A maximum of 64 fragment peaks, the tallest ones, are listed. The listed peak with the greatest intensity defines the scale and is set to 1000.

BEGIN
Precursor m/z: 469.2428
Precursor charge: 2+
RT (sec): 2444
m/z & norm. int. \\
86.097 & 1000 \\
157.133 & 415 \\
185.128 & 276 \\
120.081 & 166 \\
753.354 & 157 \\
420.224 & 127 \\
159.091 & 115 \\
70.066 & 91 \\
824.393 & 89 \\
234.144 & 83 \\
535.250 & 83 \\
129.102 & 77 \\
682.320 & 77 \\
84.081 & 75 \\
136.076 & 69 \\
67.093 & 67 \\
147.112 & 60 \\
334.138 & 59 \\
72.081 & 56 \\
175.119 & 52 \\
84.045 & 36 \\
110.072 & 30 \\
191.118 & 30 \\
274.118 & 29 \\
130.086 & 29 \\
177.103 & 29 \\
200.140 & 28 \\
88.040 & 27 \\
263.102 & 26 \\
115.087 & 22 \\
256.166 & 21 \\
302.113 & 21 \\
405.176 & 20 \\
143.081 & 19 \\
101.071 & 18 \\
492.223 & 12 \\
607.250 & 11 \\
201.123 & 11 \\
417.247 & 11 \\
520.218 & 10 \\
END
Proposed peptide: LAAFDWSK [99%]
Elemental formula: C45H64N10O12; Mass error: +0.6 ppm; Matched intensity: 85%; Cleavages seen: 7 of 7; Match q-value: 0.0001; Protein's organism: Toxoplasma gondii; Measured neutral mass: 936.471 Da; Residues whose order the peaks leave open: none
Peaks accounted for: 147.112 y1, 234.144 y2, 420.224 y3, 535.250 y4, 682.320 y5, 753.354 y6, 824.393 y7, 185.128 b2, 256.166 b3, 129.102 y1-H2O, 130.086 y1-NH3, 157.133 a2, 115.087 int. AA-CO, 143.081 int. AA, 263.102 int. FD, 274.118 int. WS, 302.113 int. DW, 334.138 int. AFD, 405.176 int. AAFD, 520.218 int. AFDW, 84.081 Imm-K-NH3, 86.097 Imm-L/I, 88.040 Imm-D, 120.081 Imm-F, 159.091 Imm-W

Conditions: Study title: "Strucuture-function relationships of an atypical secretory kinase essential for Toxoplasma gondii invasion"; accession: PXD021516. Sample source (organism): Toxoplasma gondii GT1. Digested with trypsin. The experiment used Q Exactive Plus as its mass spectrometer.